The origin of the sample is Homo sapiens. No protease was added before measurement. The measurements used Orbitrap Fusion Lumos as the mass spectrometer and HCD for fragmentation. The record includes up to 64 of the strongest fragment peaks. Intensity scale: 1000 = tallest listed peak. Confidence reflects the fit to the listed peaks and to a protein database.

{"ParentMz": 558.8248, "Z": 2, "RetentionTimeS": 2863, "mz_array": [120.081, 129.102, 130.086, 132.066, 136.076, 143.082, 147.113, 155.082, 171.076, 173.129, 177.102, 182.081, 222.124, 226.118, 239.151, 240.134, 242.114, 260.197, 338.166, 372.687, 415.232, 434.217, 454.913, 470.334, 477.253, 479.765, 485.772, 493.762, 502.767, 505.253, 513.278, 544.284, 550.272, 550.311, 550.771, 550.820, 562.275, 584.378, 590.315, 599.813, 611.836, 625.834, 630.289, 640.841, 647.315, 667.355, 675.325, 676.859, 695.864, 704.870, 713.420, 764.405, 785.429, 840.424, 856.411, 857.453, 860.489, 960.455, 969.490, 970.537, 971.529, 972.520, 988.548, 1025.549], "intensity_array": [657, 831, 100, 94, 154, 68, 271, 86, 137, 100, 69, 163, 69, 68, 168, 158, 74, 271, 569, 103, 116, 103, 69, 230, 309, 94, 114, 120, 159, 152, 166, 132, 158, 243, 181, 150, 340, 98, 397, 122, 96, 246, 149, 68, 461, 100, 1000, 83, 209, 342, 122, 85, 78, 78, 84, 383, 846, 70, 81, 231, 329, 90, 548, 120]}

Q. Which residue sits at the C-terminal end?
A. Lysine, written K.

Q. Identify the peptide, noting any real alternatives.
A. KQFENPIIK, 99%

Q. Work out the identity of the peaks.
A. y1+ 147.11 | y2+ 260.20 | y4+ 470.33 | y5+ 584.38 | y6+ 713.42 | y7+ 860.49 | y8+ 988.55 | b5+ 647.32 | b6++ 372.69 | b7+ 857.45 | b8+ 970.54 | b8++ 485.77 | y1-H2O+ 129.10 | y1-NH3+ 130.09 | y8-NH3+ 971.53 | b2-H2O+ 239.15 | b2-NH3+ 240.13 | b5-NH3+ 630.29 | b7-NH3+ 840.42 | precursor-NH3++ 550.31 | imm(F) 120.08

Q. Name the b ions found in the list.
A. b5, b6, b7 and b8.

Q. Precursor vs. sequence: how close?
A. Referenced to the computed m/z of 558.8242, the error is +1.0 ppm.